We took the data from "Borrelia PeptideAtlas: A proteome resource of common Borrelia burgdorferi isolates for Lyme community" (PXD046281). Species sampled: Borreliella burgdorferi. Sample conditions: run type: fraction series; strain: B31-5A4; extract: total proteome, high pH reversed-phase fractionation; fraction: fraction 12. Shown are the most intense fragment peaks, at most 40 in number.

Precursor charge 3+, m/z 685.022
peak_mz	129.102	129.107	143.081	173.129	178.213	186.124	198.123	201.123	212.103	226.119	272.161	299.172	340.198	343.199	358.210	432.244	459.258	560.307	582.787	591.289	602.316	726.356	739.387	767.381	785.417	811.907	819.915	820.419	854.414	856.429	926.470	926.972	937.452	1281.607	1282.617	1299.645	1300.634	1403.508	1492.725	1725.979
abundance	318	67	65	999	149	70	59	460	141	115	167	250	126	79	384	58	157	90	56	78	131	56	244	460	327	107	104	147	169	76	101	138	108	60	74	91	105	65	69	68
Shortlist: unknown
Precursor neutral mass: 2052.044 Da